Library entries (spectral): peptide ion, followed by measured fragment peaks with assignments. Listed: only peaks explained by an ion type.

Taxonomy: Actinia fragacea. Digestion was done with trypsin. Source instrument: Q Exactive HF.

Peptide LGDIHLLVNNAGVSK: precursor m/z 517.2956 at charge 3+
110.071(48%) = imm H
129.102(65%) = y1-H2O
130.086(24%) = y1-NH3
143.117(100%) = a2
147.112(44%) = y1
171.112(41%) = b2
228.133(38%) = int. AGV
234.144(35%) = y2
390.233(25%) = y4
423.196(21%) = int. GDIH
461.270(20%) = y5
536.279(41%) = b5
649.364(35%) = b6
689.354(24%) = y7
762.445(17%) = b7
788.420(20%) = y8
901.505(22%) = y9
1014.591(18%) = y10
Certainty: confident

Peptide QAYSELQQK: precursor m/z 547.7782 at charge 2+
101.071(20%) = a1
129.102(29%) = y1-H2O
130.086(12%) = y1-NH3
136.075(100%) = imm Y
147.112(19%) = y1
172.107(22%) = a2
182.092(21%) = b2-H2O
200.102(15%) = b2
242.149(13%) = int. LQ
257.159(14%) = y2-H2O
258.143(19%) = y2-NH3
275.170(20%) = y2
385.217(12%) = y3-H2O
386.200(19%) = y3-NH3
403.227(12%) = y3
516.311(25%) = y4
538.769(37%) = precursor-H2O 2+
561.227(16%) = b5-H2O
645.352(15%) = y5
674.309(14%) = b6-H2O
732.384(47%) = y6
802.366(12%) = b7-H2O
895.446(36%) = y7
Certainty: confident

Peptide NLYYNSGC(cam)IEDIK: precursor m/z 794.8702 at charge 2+
129.102(12%) = y1-H2O
133.043(7%) = imm C(cam)
136.075(68%) = imm Y
147.112(20%) = y1
200.138(100%) = a2
202.082(6%) = int. NS
228.133(40%) = b2
249.159(7%) = int. LY-CO
260.196(18%) = y2
277.156(8%) = int. LY
375.221(6%) = y3
391.196(50%) = b3
504.263(17%) = y4
617.347(7%) = y5
777.375(8%) = y6
834.397(14%) = y7
921.426(18%) = y8
1018.441(12%) = y9-NH3
1035.474(43%) = y9
1181.507(6%) = y10-NH3
1198.535(50%) = y10
1361.600(38%) = y11
Certainty: confident